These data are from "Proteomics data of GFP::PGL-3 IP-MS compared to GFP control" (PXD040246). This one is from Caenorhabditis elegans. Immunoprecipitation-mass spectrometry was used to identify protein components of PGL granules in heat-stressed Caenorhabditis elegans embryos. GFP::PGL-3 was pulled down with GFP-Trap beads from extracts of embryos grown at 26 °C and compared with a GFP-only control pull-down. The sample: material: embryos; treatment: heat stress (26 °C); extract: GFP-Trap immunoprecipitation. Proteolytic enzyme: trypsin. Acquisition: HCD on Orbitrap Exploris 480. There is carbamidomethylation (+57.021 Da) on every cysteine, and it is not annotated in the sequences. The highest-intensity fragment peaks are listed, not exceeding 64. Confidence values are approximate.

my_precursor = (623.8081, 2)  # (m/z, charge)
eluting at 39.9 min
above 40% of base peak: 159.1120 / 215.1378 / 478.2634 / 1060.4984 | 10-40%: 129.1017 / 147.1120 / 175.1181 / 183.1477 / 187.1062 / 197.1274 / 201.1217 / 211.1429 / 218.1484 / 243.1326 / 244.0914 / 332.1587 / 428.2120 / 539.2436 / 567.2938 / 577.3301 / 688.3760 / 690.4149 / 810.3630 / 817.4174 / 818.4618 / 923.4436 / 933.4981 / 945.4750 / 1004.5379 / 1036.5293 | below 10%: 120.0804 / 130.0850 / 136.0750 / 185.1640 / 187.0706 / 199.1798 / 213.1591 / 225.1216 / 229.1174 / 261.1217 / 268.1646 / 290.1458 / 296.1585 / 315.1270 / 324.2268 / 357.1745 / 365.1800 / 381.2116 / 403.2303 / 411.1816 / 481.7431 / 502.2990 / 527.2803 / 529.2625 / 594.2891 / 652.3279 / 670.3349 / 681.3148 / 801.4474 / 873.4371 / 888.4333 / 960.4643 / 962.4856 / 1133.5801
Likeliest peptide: SVDGAEWVIDR
Assignment confidence: secure
Formula: C54H83N15O19; Matched intensity: 26%; Cleavages seen: 8 of 10; Source protein: CRAL-TRIO domain-containing protein T23G5.2 (T23G5.2, Q03606)
Fragment matches:
  159.1120 a2
  1060.4984 y9
  187.1062 b2
  945.4750 y8
  688.3760 y5
  817.4174 y6
  175.1181 y1
  244.0914 internal DGA
  502.2990 y4
  403.2303 y3
  290.1458 y2